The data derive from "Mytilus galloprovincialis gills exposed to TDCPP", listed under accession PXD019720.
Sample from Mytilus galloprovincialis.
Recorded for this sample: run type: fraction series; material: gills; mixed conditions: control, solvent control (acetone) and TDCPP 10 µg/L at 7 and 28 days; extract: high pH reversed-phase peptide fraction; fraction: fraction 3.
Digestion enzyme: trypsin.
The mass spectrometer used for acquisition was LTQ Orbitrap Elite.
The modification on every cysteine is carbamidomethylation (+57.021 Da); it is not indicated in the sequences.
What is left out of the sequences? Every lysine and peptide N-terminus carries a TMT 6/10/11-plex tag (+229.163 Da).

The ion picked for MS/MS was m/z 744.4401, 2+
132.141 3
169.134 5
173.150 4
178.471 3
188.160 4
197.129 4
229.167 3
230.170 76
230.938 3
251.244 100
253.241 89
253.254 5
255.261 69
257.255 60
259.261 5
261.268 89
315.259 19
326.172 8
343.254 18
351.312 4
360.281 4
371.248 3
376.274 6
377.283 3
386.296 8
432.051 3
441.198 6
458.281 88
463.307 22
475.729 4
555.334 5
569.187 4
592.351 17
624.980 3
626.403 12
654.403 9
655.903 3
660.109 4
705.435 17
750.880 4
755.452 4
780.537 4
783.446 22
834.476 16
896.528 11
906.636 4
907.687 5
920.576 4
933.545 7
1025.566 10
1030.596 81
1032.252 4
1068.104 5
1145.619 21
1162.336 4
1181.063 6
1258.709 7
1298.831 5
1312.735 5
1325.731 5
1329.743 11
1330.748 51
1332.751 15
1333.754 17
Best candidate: LDPVELESK - confident
Calculated mass: 1486.8649 Da
Share of listed intensity explained: 42%
Cleavages seen: 8 of 8
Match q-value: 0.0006
Residues whose order the peaks leave open: none
Identified fragments:
132.141 3 ?
169.134 5 ?
173.150 4 ?
178.471 3 ?
188.160 4 ?
197.129 4 ?
229.167 3 ?
230.170 76 tag ion
230.938 3 ?
251.244 100 ?
253.241 89 ?
253.254 5 ?
255.261 69 ?
257.255 60 ?
259.261 5 ?
261.268 89 ?
315.259 19 a1+
326.172 8 int. PVE
343.254 18 b1+
351.312 4 ?
360.281 4 ?
371.248 3 ?
376.274 6 y1+
377.283 3 ?
386.296 8 ?
432.051 3 ?
441.198 6 int. DPVE
458.281 88 b2+
463.307 22 y2+
475.729 4 ?
555.334 5 b3+
569.187 4 ?
592.351 17 y3+
624.980 3 ?
626.403 12 a4+
654.403 9 b4+
655.903 3 ?
660.109 4 ?
705.435 17 y4+
750.880 4 ?
755.452 4 a5+
780.537 4 ?
783.446 22 b5+
834.476 16 y5+
896.528 11 b6+
906.636 4 ?
907.687 5 ?
920.576 4 ?
933.545 7 y6+
1025.566 10 b7+
1030.596 81 y7+
1032.252 4 ?
1068.104 5 ?
1145.619 21 y8+
1162.336 4 ?
1181.063 6 ?
1258.709 7 ?
1298.831 5 ?
1312.735 5 ?
1325.731 5 ?
1329.743 11 ?
1330.748 51 ?
1332.751 15 ?
1333.754 17 ?